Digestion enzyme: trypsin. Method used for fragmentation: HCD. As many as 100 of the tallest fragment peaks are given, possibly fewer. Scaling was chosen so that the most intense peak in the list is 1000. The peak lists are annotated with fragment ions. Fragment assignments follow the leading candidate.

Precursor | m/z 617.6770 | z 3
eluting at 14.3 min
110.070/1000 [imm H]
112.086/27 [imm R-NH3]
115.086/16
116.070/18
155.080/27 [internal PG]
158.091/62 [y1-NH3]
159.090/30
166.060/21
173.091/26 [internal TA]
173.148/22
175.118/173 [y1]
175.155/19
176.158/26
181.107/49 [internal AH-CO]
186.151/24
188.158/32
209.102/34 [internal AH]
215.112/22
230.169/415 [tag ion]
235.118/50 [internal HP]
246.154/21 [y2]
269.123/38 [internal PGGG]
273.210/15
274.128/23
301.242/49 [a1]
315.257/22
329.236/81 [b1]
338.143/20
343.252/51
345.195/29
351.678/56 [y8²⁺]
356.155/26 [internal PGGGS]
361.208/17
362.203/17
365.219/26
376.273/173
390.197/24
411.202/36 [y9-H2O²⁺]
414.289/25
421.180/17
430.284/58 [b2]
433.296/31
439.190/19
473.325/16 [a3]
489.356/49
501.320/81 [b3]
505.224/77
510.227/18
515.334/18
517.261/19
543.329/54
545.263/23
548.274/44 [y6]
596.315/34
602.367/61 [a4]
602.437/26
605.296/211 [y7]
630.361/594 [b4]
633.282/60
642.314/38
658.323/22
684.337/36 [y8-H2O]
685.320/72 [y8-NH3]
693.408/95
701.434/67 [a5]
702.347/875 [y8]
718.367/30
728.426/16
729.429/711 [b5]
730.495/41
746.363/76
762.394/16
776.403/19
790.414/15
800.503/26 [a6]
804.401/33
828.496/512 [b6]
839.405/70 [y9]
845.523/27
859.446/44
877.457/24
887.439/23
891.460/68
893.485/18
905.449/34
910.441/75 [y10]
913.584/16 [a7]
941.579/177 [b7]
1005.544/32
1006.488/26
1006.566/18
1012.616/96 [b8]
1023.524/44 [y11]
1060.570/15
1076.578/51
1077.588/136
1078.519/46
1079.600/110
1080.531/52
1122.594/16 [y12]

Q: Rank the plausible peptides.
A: (+229.16)-VTAEVVLAHPGGGSTAR
Match confidence: confident, 99%
Next best: -

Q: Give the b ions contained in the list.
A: b1, b2, b3, b4, b5, b6, b7 and b8.

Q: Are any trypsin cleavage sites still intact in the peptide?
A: None present.

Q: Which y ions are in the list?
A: y1, y2, y6, y7, y8, y9, y10, y11 and y12.